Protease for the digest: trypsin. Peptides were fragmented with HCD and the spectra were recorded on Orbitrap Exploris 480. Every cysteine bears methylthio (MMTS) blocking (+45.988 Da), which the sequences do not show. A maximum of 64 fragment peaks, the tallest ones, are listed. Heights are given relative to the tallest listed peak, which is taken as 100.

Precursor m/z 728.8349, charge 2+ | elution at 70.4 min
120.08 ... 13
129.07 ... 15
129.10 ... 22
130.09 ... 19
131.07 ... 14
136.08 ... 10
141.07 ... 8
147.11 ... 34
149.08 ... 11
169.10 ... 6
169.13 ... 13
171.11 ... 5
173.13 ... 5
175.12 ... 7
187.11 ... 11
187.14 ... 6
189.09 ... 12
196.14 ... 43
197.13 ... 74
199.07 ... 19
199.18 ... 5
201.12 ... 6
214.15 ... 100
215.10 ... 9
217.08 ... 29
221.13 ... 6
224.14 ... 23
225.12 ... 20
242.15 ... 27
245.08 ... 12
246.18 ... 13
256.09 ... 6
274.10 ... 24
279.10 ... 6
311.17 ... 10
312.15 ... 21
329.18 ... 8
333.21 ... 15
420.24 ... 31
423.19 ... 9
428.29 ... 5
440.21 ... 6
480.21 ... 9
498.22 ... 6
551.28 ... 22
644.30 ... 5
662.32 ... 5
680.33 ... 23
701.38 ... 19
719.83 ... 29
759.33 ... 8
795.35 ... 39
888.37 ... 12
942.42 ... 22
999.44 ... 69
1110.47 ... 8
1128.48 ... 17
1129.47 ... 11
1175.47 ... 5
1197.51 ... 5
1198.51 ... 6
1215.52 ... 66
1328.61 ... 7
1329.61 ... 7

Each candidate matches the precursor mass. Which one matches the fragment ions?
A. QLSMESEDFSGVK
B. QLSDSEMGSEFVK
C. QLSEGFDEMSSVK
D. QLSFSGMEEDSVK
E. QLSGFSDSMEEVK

Answer: C

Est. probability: 0.99
Annotated peaks: 147.11 [y(1)] | 246.18 [y(2)] | 333.21 [y(3)] | 420.24 [y(4)] | 551.28 [y(5)] | 680.33 [y(6)] | 795.35 [y(7)] | 942.42 [y(8)] | 999.44 [y(9)] | 1128.48 [y(10)] | 1215.52 [y(11)] | 1328.61 [y(12)] | 242.15 [b(2)] | 329.18 [b(3)] | 662.32 [b(6)] | 129.10 [y(1)-H2O] | 130.09 [y(1)-NH3] | 1110.47 [y(10)-H2O] | 1197.51 [y(11)-H2O] | 224.14 [b(2)-H2O] | 225.12 [b(2)-NH3] | 311.17 [b(3)-H2O] | 312.15 [b(3)-NH3] | 440.21 [b(4)-H2O] | 498.22 [b(5)-NH3] | 644.30 [b(6)-H2O] | 759.33 [b(7)-H2O] | 888.37 [b(8)-H2O] | 214.15 [a(2)] | 719.83 [p-H2O²⁺] | 169.10 [internal SV-H2O] | 173.13 [internal LS-CO] | 187.11 [internal SV] | 189.09 [internal SE-CO] | 199.07 [internal SE-H2O] | 201.12 [internal LS] | 217.08 [internal SE] | 245.08 [internal DE] | 256.09 [internal SEG-H2O] | 274.10 [internal SEG] | 120.08 [immonium F] | 1198.51 [y(11)-H2O M+1] | 1329.61 [y(12) M+1]